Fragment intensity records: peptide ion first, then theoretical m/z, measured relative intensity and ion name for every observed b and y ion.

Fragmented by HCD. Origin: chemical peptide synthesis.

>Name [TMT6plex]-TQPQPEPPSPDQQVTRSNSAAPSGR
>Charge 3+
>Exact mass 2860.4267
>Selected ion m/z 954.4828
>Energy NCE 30
│ mz │ relative abundance % │ ion │
│ 175.119 │ 2 │ y1+ │
│ 331.218 │ 9 │ b1+ │
│ 416.225 │ 5 │ y4+ │
│ 459.276 │ 40 │ b2+ │
│ 487.262 │ 2 │ y5+ │
│ 684.388 │ 21 │ b4+ │
│ 729.874 │ 63 │ y14++ │
│ 759.374 │ 2 │ y8+ │
│ 835.914 │ 6 │ y16++ │
│ 846.406 │ 3 │ y9+ │
│ 910.483 │ 44 │ b6+ │
│ 927.956 │ 3 │ y18++ │
│ 976.483 │ 100 │ y19++ │
│ 1008.521 │ 3 │ b16++ │
│ 1041.004 │ 2 │ y20++ │
│ 1089.530 │ 31 │ y21++ │
│ 1153.560 │ 2 │ y22++ │
│ 1188.093 │ 3 │ b20++ │
│ 1191.621 │ 3 │ b9+ │
│ 1202.086 │ 65 │ y23++ │
│ 1223.612 │ 10 │ b21++ │
│ 1344.165 │ 6 │ b24++ │
│ 1403.700 │ 15 │ b11+ │
│ 1458.741 │ 3 │ y14+ │
END

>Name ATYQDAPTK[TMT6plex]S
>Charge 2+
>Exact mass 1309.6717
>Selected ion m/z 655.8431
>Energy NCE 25
│ mz │ relative abundance % │ ion │
│ 173.092 │ 2 │ b2+ │
│ 336.155 │ 2 │ b3+ │
│ 463.308 │ 3 │ y2+ │
│ 464.214 │ 5 │ b4+ │
│ 488.269 │ 7 │ y7++ │
│ 564.355 │ 3 │ y3+ │
│ 569.801 │ 12 │ y8++ │
│ 579.241 │ 11 │ b5+ │
│ 603.322 │ 8 │ b9++ │
│ 650.278 │ 15 │ b6+ │
│ 661.408 │ 100 │ y4+ │
│ 732.445 │ 23 │ y5+ │
│ 847.472 │ 28 │ y6+ │
│ 975.531 │ 7 │ y7+ │
│ 1138.594 │ 1 │ y8+ │
END

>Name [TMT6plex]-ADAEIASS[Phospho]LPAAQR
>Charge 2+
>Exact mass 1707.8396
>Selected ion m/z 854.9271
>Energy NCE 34
│ mz │ relative abundance % │ ion │
│ 175.119 │ 71 │ y1+ │
│ 301.207 │ 30 │ b1+ │
│ 303.178 │ 10 │ y2+ │
│ 374.215 │ 8 │ y3+ │
│ 416.234 │ 100 │ b2+ │
│ 487.271 │ 23 │ b3+ │
│ 542.305 │ 58 │ y5+ │
│ 616.314 │ 88 │ b4+ │
│ 655.389 │ 30 │ y6+ │
│ 729.398 │ 53 │ b5+ │
│ 800.435 │ 63 │ b6+ │
│ 887.467 │ 13 │ b7+ │
END

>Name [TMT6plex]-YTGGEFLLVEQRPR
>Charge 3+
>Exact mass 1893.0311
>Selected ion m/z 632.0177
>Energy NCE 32
│ mz │ relative abundance % │ ion │
│ 175.119 │ 15 │ y1+ │
│ 272.172 │ 40 │ y2+ │
│ 278.669 │ 100 │ y4++ │
│ 343.191 │ 5 │ y5++ │
│ 392.725 │ 13 │ y6++ │
│ 393.234 │ 17 │ b1+ │
│ 428.273 │ 4 │ y3+ │
│ 449.267 │ 11 │ y7++ │
│ 494.281 │ 6 │ b2+ │
│ 505.809 │ 7 │ y8++ │
│ 556.331 │ 18 │ y4+ │
│ 579.343 │ 35 │ y9++ │
│ 608.324 │ 10 │ b4+ │
│ 672.375 │ 4 │ y11++ │
│ 685.374 │ 27 │ y5+ │
│ 700.886 │ 14 │ y12++ │
│ 737.367 │ 74 │ b5+ │
│ 751.410 │ 27 │ y13++ │
│ 784.442 │ 24 │ y6+ │
│ 811.941 │ 28 │ b12++ │
│ 860.467 │ 7 │ b13++ │
│ 884.435 │ 70 │ b6+ │
│ 897.526 │ 15 │ y7+ │
│ 997.519 │ 40 │ b7+ │
│ 1110.603 │ 12 │ b8+ │
│ 1209.672 │ 4 │ b9+ │
│ 1338.714 │ 7 │ b10+ │
END

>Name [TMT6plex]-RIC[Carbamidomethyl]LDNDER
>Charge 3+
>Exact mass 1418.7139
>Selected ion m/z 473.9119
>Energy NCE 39
│ mz │ relative abundance % │ ion │
│ 175.119 │ 60 │ y1+ │
│ 193.639 │ 8 │ b1++ │
│ 250.181 │ 2 │ b2++ │
│ 304.162 │ 100 │ y2+ │
│ 330.197 │ 8 │ b3++ │
│ 386.271 │ 5 │ b1+ │
│ 386.739 │ 3 │ b4++ │
│ 419.188 │ 8 │ y3+ │
│ 444.252 │ 69 │ b5++ │
│ 499.355 │ 12 │ b2+ │
│ 501.274 │ 25 │ b6++ │
│ 533.231 │ 29 │ y4+ │
│ 558.787 │ 98 │ b7++ │
│ 623.308 │ 11 │ b8++ │
│ 648.258 │ 23 │ y5+ │
│ 659.386 │ 2 │ b3+ │
│ 761.342 │ 8 │ y6+ │
│ 772.470 │ 1 │ b4+ │
│ 887.497 │ 3 │ b5+ │
│ 921.373 │ 3 │ y7+ │
│ 1001.540 │ 1 │ b6+ │
│ 1034.457 │ 2 │ y8+ │
END

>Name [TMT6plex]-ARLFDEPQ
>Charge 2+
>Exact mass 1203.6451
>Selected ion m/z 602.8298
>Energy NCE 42
│ mz │ relative abundance % │ ion │
│ 147.076 │ 22 │ y1+ │
│ 244.129 │ 44 │ y2+ │
│ 301.207 │ 4 │ b1+ │
│ 359.234 │ 4 │ b4++ │
│ 416.748 │ 100 │ b5++ │
│ 457.308 │ 4 │ b2+ │
│ 481.269 │ 12 │ b6++ │
│ 529.795 │ 6 │ b7++ │
│ 717.461 │ 4 │ b4+ │
│ 832.488 │ 25 │ b5+ │
│ 961.530 │ 5 │ b6+ │
END